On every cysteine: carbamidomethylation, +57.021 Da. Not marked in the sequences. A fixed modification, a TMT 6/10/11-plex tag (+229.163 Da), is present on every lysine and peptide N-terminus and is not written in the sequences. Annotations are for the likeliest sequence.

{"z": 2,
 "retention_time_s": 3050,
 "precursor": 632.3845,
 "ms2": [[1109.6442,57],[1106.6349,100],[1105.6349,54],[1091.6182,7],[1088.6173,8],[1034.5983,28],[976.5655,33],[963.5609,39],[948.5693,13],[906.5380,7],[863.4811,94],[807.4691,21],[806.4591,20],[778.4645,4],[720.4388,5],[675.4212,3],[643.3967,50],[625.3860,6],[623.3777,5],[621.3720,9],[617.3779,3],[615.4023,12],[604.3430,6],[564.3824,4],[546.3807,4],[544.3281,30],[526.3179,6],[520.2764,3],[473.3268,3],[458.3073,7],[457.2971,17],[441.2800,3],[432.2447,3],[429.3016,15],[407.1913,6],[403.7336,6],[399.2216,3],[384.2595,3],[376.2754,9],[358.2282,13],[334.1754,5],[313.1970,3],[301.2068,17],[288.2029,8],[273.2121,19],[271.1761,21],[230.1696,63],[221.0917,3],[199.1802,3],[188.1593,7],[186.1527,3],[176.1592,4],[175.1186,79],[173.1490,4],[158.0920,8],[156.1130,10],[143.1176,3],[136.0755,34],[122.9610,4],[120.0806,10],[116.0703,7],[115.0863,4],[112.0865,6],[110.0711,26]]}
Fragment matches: 112.09 = Imm-R-NH3 | 136.08 = Imm-Y | 158.09 = y1-NH3 | 175.12 = y1 | 221.09 = internal YG | 230.17 = intact tag | 271.18 = y2-NH3 | 273.21 = a1 | 288.20 = y2 | 301.21 = b1 | 334.18 = internal YGI | 358.23 = b2 | 384.26 = y3-NH3 | 407.19 = internal SVYG | 429.30 = a3 | 441.28 = y4-NH3 | 457.30 = b3 | 458.31 = y4 | 526.32 = b4-H2O | 544.33 = b4 | 604.34 = y5-NH3 | 615.40 = a5 | 621.37 = y5 | 623.38 = prec-H2O 2+ | 625.39 = b5-H2O | 643.40 = b5 | 720.44 = y6 | 778.46 = a6 | 806.46 = b6 | 807.47 = y7 | 863.48 = b7 | 906.54 = y8 | 948.57 = a8 | 963.56 = y9 | 976.57 = b8
Ranked matches:
* AGVSVYGIIR, probability 99%
Modifications: only the fixed ones; Theoretical neutral mass: 1262.7550 Da; Precursor error: -0.4 ppm; Share of listed intensity explained: 64%; Cleavages seen: 9 of 9; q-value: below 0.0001; Protein match: Carboxymethylenebutenolidase homolog (Cmbl, Q8R1G2); Position in protein: 150-159; Taxon: Mus musculus; Residues the ladder does not order: none

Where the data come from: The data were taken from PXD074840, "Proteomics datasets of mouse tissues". Derived from Mus musculus. Conditions of this sample: strain: C57BL/6N; sex: male and female mixed in TMT set. Protease for the digest: trypsin. Measured on Orbitrap Exploris 240 (HCD).